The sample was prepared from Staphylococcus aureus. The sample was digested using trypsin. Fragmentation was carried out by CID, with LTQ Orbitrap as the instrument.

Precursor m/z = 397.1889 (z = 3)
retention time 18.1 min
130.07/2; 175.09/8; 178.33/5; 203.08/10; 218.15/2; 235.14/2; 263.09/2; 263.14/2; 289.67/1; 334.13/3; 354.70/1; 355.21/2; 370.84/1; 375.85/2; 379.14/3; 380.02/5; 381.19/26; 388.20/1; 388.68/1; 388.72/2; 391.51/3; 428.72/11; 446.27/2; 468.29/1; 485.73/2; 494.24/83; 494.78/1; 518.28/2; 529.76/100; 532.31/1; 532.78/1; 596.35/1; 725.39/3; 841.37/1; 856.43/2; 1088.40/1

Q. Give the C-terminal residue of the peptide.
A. Lysine, i.e. K.

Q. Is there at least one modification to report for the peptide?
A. No, nothing to report.

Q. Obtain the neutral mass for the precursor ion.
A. 1188.545 Da, found by subtracting 1.00728 from the m/z and multiplying the difference by 3.

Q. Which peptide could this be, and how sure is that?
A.
#1 MAMMEQIHAK (99%)

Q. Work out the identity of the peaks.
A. y9(2+) 529.76, y8(2+) 494.24, y7(2+) 428.72, b2 203.08, a2 175.09, parent-NH3(3+) 391.51, b3 334.13, y6 725.39, y3 355.21, y7 856.43, MM internal 263.09, y2 218.15, y8-NH3(2+) 485.73, y4 468.29, y5 596.35

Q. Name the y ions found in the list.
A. y2, y3, y4, y5, y6, y7, y8 and y9.

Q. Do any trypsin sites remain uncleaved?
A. Zero missed sites.

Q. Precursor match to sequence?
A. Referenced to the computed m/z of 397.1891, the error is -0.4 ppm.